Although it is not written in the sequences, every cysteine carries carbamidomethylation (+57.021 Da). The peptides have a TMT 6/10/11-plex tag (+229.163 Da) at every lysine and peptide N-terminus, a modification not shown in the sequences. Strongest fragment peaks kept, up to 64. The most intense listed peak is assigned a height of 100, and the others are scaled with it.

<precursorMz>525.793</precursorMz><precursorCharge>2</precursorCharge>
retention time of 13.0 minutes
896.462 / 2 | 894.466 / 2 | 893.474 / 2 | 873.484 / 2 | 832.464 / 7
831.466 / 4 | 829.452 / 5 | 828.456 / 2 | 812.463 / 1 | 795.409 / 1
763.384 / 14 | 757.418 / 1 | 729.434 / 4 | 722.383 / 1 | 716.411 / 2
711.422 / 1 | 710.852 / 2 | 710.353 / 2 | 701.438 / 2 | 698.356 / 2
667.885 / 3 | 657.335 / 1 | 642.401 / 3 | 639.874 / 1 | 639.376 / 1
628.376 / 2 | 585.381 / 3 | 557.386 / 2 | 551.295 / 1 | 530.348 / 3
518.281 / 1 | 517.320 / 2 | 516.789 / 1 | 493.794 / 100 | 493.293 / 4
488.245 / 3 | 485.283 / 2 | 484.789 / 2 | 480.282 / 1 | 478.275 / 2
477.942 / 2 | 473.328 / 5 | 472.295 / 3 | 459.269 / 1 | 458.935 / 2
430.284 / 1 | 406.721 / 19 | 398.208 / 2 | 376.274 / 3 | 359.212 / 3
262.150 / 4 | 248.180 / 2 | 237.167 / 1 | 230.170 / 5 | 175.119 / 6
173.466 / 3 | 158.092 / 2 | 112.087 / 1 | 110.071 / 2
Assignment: ELIGSM[+15.9949]R, probability 90%
Modified residues: oxidation on M6
Elemental formula: C41[13C]4H80N11[15N]O14S
Intensity explained: 53%
Bonds covered: 6 of 6
Order taken from the database: none
What each peak is:
112.087: imm. R-NH3
158.092: y1-NH3+
175.119: y1+
230.170: intact tag
359.212: b1+
472.295: b2+
493.794: p-CH4SO++
516.789: p-H2O++
557.386: a3+
585.381: b3+
628.376: y6-CH4SO+
642.401: b4+
701.438: a5+
711.422: b5-H2O+
729.434: b5+

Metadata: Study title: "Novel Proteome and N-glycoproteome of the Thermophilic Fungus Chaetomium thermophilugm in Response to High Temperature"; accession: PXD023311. Sample organism: Thermochaetoides thermophila. Sample details: strain: CGMCC 3.17990; material: mycelium; medium: CCM medium; time: 3 days growth; temperature: 30, 50 and 55 °C mixed in one TMT set; fraction: 3. The proteins were cleaved with trypsin. Peptides were fragmented with HCD and the spectra were recorded on Q Exactive Plus.